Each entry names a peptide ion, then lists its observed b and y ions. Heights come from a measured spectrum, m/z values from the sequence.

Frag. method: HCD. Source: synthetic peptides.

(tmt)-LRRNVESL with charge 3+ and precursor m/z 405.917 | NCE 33
132.102=100 "y1"
219.134=71 "y2"
328.232=14 "b3^2"
385.253=29 "b4^2"
499.309=71 "b6^2"
542.825=29 "b7^2"

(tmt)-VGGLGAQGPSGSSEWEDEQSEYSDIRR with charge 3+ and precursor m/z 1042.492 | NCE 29
175.119=33 "y1"
222.656=17 "y3^2"
323.685=3 "y5^2"
329.239=29 "b1"
331.220=3 "y2"
386.260=8 "b2"
405.217=25 "y6^2"
443.282=10 "b3"
444.304=56 "y3"
469.738=3 "y7^2"
513.254=10 "y8^2"
556.366=22 "b4"
559.331=2 "y4"
577.283=17 "y9^2"
613.387=20 "b5"
641.805=100 "y10^2"
646.363=5 "y5"
684.424=33 "b6"
699.318=20 "y11^2"
763.840=6 "y12^2"
809.426=5 "y6"
812.483=54 "b7"
856.879=26 "y13^2"
869.504=37 "b8"
964.917=4 "y15^2"
1025.501=7 "y8"
1053.589=10 "b10"
1110.610=10 "b11"
1128.986=9 "y19^2"
1153.560=4 "y9"
1157.496=13 "y20^2"
1197.642=9 "b12"
1282.602=14 "y10"
1284.675=8 "b13"
1285.555=14 "y23^2"
1342.097=5 "y24^2"
1370.608=6 "y25^2"
1397.629=5 "y11"
1399.118=36 "y26^2"
1413.717=29 "b14"
1476.178=21 "b26^2"
1599.797=6 "b15"
1728.839=7 "b16"
1843.866=21 "b17"
1972.909=4 "b18"

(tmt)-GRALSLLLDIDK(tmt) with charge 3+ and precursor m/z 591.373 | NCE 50
222.150=26 "b2^2"
257.669=10 "b3^2"
287.192=19 "b1"
314.211=10 "b4^2"
357.727=45 "b5^2"
376.276=100 "y1"
414.269=22 "b6^2"
443.293=14 "b2"
470.811=15 "b7^2"
491.303=55 "y2"
514.330=9 "b3"
573.353=3 "y8^2"
584.866=10 "b9^2"
604.387=26 "y3"
627.414=8 "b4"
641.408=3 "b10^2"
714.446=25 "b5"
719.414=18 "y4"
827.530=22 "b6"
832.498=10 "y5"
940.614=11 "b7"
1168.725=10 "b9"

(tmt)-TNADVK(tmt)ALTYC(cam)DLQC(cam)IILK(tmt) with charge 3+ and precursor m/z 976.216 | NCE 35
331.218=15 "b1"
376.276=100 "y1"
445.261=6 "b2"
489.360=51 "y2"
544.329=20 "b6^2"
579.848=23 "b7^2"
602.444=46 "y3"
616.368=5 "y8^2"
631.325=38 "b4"
636.390=31 "b8^2"
686.914=21 "b9^2"
715.528=17 "y4"
730.393=11 "b5"
768.445=17 "b10^2"
848.461=15 "b11^2"
875.559=35 "y5"
905.974=85 "b12^2"
920.499=8 "y13^2"
962.516=30 "b13^2"
1003.617=17 "y6"
1026.545=40 "b14^2"
1087.651=10 "b6"
1106.561=27 "b15^2"
1116.701=25 "y7"
1148.662=13 "y15^2"
1158.688=10 "b7"
1163.103=14 "b16^2"
1219.645=13 "b17^2"
1231.728=9 "y8"
1391.759=14 "y9"
1554.822=8 "y10"
1655.870=5 "y11"

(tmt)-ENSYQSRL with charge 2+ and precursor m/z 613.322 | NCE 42
132.102=5 "y1"
288.203=8 "y2"
359.213=34 "b1"
375.235=9 "y3"
473.256=30 "b2"
503.294=6 "y4"
547.775=26 "b7^2"
560.288=100 "b3"
666.357=9 "y5"
723.351=59 "b4"
753.389=10 "y6"
851.410=32 "b5"
867.432=27 "y7"
938.442=16 "b6"

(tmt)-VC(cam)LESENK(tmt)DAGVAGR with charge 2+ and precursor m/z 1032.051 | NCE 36
175.119=21 "y1"
232.140=5 "y2"
303.178=5 "y3"
329.239=26 "b1"
489.269=16 "b2"
530.305=100 "y6"
558.820=5 "y9^2"
602.353=8 "b3"
666.857=11 "y11^2"
731.396=21 "b4"
767.403=16 "b9^2"
802.921=5 "b10^2"
831.432=11 "b11^2"
867.936=5 "y14^2"
880.966=8 "b12^2"
916.485=8 "b13^2"
944.996=5 "b14^2"
947.471=8 "b6"
1116.632=13 "y9"
1332.707=16 "y11"
1533.798=21 "b9"
1574.834=5 "y13"

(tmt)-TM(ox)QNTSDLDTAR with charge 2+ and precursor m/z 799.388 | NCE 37
175.119=39 "y1"
246.156=7 "y2"
331.218=24 "b1"
347.204=100 "y3"
462.231=6 "y4"
478.253=4 "b2"
575.315=66 "y5"
606.312=3 "b3"
690.342=5 "y6"
720.355=4 "b4"
777.374=12 "y7"
821.402=3 "b5"
878.421=8 "y8"
908.435=2 "b6"
992.464=9 "y9"
1023.461=12 "b7"
1120.523=7 "y10"
1136.546=2 "b8"
1251.572=7 "b9"
1267.558=1 "y11"
1423.657=1 "b11"

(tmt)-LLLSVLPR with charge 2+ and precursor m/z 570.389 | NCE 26
175.119=24 "y1"
272.172=26 "y2"
343.254=68 "b1"
385.256=9 "y3"
456.338=44 "b2"
484.324=7 "y4"
656.454=17 "b4"
684.440=39 "y6"
755.523=42 "b5"
797.524=69 "y7"
868.607=100 "b6"
965.660=8 "b7"

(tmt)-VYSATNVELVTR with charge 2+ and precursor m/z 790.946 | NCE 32
175.119=30 "y1"
276.167=6 "y2"
329.239=74 "b1"
375.235=4 "y3"
488.319=34 "y4"
492.302=26 "b2"
579.334=17 "b3"
617.362=4 "y5"
650.371=17 "b4"
716.430=11 "y6"
751.419=13 "b5"
830.473=9 "y7"
865.462=30 "b6"
931.521=15 "y8"
964.530=19 "b7"
1002.558=17 "y9"
1089.590=38 "y10"
1093.573=49 "b8"
1206.657=17 "b9"
1252.653=100 "y11"